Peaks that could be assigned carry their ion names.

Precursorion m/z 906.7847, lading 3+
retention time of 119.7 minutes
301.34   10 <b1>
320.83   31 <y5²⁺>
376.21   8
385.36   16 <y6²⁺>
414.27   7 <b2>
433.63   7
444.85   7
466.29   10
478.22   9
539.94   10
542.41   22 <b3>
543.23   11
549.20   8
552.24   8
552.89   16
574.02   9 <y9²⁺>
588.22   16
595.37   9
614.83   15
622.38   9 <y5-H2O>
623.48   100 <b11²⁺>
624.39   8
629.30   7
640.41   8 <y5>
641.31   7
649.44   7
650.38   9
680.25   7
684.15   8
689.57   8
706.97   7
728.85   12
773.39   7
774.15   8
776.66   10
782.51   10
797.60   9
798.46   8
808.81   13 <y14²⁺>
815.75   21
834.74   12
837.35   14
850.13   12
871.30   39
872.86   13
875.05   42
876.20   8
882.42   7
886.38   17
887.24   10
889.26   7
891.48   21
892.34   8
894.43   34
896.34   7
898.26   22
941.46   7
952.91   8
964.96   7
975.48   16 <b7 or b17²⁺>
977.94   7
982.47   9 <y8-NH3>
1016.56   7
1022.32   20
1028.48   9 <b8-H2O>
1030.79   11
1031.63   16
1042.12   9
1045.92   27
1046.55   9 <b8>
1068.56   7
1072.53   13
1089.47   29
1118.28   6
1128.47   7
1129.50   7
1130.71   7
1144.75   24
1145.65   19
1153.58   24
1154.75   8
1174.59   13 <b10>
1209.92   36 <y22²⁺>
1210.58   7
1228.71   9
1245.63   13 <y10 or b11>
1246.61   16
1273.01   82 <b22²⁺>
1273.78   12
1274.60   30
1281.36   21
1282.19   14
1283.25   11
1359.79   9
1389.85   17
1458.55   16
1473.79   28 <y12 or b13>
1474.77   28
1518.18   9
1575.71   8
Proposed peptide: [+229.1629]-ALQSGQ[+0.9840]C[+57.0215]AGAALDVFTEEPPRDR, 0.85
PTMs: a TMT 6/10/11-plex tag on the N-terminus, deamidation on Q6 and carbamidomethylation on C7
Calculated mass: 2717.3282 Da
Precursor error: +1.5 ppm
Explained intensity: 30%
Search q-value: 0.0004
Observed mass: 2717.332 Da

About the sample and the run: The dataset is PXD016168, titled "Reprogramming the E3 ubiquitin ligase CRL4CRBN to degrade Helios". Biological source: Homo sapiens. Recorded for this sample: run type: fraction series; strain: Jurkat; material: cells; health: T-cell acute lymphoblastic leukemia cell line; time: 4 hours; tmt channels: vehicle (DMSO) x3, ALV1 1 µM, ALV2 1 µM; fraction: 11. Digestion of the proteins employed trypsin. Acquisition: CID on Orbitrap Fusion Lumos. MS2 resolution: low (0.5 m/z tolerance).